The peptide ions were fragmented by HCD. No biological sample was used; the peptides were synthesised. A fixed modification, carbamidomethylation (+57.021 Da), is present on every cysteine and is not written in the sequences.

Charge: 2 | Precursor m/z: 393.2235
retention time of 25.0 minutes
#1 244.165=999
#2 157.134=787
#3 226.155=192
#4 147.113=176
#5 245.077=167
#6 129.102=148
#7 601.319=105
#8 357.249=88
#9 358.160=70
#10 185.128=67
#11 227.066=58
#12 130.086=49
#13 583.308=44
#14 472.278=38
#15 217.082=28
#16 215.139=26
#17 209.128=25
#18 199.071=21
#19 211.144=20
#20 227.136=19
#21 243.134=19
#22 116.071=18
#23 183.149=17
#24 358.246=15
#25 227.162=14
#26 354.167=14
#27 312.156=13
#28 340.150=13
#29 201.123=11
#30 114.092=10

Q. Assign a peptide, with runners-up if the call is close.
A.
  AIEDLPK | 99%

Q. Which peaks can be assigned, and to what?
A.
147.113	y1+
244.165	y2+
357.249	y3+
472.278	y4+
601.319	y5+
185.128	b2+
129.102	y1-H2O+
130.086	y1-NH3+
226.155	y2-H2O+
227.136	y2-NH3+
583.308	y5-H2O+
157.134	a2+
183.149	int(LP-CO)
211.144	int(LP)
215.139	int(IE-CO)
217.082	int(ED-CO)
227.066	int(ED-H2O)
243.134	int(IE)
245.077	int(ED)
340.150	int(IED-H2O)
358.160	int(IED)

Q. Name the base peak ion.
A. The peak at m/z 244.165 is assigned to y2+, which represents the last 2 residues (PK), charge 1+.

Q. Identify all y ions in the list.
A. y1, y2, y3, y4 and y5.

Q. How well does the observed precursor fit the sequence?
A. We calculate m/z 393.2238, so the error is -0.8 ppm.